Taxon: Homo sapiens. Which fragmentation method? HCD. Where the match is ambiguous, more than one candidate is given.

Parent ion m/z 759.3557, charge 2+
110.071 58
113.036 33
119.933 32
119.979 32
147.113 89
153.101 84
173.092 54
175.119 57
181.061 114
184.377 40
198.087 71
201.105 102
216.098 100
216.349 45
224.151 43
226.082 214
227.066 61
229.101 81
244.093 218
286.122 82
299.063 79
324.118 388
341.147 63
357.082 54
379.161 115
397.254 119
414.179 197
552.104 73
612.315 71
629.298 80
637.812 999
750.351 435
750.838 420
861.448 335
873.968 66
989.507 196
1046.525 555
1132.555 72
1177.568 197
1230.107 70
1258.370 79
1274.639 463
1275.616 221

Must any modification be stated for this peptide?
No modification to report.

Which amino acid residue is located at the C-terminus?
Lysine [K].

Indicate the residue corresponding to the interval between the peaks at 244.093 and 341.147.
They sit 97.054 apart, and that matches proline (P) (residue mass 97.053).

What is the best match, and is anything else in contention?
QDPMGQTSFEHLK
ID confidence: 99%
Lower-ranked matches: none found

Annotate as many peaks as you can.
immonium H at 110.071, y(1)+ at 147.113, internal PM-CO at 201.105, a(2)+ at 216.098, b(2)-H2O+ at 226.082, b(2)-NH3+ at 227.066, internal PM at 229.101, b(2)+ at 244.093, internal PMG at 286.122, b(3)-NH3+ at 324.118, b(3)+ at 341.147, y(3)+ at 397.254, internal FEH at 414.179, y(11)-NH3++ at 629.298, y(11)++ at 637.812, parent-H2O++ at 750.351, parent-NH3++ at 750.838, y(7)+ at 861.448, y(8)+ at 989.507, y(9)+ at 1046.525, y(10)+ at 1177.568

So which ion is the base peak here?
The peak at m/z 637.812 comes from y(11)++, that is, the last 11 residues (PMGQTSFEHLK), charge 2+.